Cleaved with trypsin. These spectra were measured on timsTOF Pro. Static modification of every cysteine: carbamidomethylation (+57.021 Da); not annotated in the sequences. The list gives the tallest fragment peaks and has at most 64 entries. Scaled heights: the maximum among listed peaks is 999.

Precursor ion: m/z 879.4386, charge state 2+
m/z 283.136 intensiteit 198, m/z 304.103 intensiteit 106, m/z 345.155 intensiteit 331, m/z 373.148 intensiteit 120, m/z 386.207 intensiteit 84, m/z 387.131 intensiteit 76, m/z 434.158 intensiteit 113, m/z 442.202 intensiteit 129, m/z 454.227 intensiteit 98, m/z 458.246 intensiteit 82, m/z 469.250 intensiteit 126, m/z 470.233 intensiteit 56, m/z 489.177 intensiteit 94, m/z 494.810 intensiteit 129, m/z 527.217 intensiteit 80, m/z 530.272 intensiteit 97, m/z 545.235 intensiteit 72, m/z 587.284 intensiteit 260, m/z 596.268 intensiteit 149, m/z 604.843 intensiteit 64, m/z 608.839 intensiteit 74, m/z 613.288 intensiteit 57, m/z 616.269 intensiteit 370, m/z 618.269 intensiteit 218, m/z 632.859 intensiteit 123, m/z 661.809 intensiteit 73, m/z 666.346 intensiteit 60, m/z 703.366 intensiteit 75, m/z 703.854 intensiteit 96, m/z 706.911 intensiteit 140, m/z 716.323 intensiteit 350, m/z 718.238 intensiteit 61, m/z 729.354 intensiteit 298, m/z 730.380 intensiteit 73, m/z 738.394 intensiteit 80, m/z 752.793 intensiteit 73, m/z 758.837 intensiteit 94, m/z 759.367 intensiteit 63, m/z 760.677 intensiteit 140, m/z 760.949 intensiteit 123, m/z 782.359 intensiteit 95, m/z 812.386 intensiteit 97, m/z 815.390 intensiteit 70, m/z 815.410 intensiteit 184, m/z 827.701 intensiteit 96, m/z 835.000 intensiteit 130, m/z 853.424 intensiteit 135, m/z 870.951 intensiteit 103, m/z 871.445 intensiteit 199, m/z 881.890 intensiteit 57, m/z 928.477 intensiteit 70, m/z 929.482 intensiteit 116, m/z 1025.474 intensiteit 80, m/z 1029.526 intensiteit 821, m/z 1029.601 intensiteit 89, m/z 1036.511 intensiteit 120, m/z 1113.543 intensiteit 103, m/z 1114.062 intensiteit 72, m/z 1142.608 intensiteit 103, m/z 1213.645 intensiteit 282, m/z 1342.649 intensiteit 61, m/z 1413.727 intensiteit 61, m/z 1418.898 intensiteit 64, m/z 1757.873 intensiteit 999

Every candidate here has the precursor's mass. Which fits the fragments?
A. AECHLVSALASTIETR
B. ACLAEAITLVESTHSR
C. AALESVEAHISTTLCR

Which one? B, ACLAEAITLVESTHSR. Matched b and y ion counts: 0 for A, 11 for B and 0 for C.

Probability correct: 99%
Peak assignments:
345.16  b3
545.24  b5
587.28  y5
616.27  b6
716.32  y6
729.35  b7
812.39  b8-H2O
815.39  y7
928.48  y8
1029.53  y9
1142.61  y10
1213.65  y11
1413.73  y13
1757.87  precursor